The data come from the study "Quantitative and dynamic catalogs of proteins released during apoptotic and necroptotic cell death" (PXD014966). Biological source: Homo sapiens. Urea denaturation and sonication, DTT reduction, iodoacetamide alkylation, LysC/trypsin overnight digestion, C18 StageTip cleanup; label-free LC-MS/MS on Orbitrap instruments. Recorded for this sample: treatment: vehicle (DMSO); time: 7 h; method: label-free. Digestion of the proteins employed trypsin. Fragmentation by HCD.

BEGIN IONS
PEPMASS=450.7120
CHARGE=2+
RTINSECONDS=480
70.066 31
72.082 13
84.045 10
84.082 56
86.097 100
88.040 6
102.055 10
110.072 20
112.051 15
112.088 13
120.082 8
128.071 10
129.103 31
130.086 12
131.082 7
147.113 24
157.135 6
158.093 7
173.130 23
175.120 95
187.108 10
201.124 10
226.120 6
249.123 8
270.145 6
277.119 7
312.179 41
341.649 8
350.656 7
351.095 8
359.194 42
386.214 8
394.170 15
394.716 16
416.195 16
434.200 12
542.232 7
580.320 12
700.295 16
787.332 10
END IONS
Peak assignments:
175.12  y(1)
312.18  y(2)
542.23  y(4)
700.30  y(6)
350.66  y(6)²⁺
787.33  y(7)
394.17  y(7)²⁺
201.12  b(2)
359.19  b(4)
158.09  y(1)-NH3
341.65  y(6)-H2O²⁺
270.15  b(3)-H2O
173.13  a(2)
86.10  imm L/I
88.04  imm D
110.07  imm H
112.09  imm R-NH3
Best match: LSSADDHR 99%
PTMs: none | Precursor error: -0.3 ppm | Backbone bonds with an ion: 5 of 7 | Protein: Heat shock 70 kDa protein 13 (HSPA13, P48723) | Residues: 333-340 | Taxon: Homo sapiens | Order not fixed by the main ion series: S3-A4